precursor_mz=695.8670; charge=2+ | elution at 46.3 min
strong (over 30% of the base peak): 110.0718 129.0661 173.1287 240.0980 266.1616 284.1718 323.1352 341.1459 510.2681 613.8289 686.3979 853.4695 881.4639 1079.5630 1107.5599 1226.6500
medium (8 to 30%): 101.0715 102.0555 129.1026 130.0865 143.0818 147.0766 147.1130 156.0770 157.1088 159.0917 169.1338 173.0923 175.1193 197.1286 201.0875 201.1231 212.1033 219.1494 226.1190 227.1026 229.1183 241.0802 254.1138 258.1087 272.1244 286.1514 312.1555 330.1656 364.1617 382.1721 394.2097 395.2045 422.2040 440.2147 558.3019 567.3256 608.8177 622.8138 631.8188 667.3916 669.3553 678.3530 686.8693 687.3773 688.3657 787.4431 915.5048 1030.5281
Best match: REPLAQWPEHK
Reliability: almost certain, 99%
Other contenders: n/a
Modifications: none | Precursor error: +3.0 ppm | Share of listed intensity explained: 42% | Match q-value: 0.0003 | Precursor neutral mass: 1389.719 Da | Order taken from the database: R1-E2, P3-A5, Q6-W7, P8-E9
Peak assignments:
imm. H 110.0718
b9 1107.5599
y2 284.1718
b7 881.4639
a7 853.4695
y4 510.2681
y2-H2O 266.1616
a9 1079.5630
imm. E 102.0555
y1-H2O 129.1026
y1 147.1130
b2 286.1514
imm. W 159.0917
b10++ 622.8138
internal PEH 364.1617
b6-NH3 678.3530
y1-NH3 130.0865
b5 567.3256
y3-H2O 395.2045
imm. Q 101.0715
Probable co-eluting peptide: EQTVEAAEPVDQTPTGQRK (3+), giving b2 258.1087, y6 686.3979, y7 787.4431, y8 915.5048, y9 1030.5281, y11 1226.6500

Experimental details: Organisms in this study: Caenorhabditis elegans and Homo sapiens. The enzyme used for digestion was trypsin. Instrument: Q Exactive HF; fragmentation: HCD.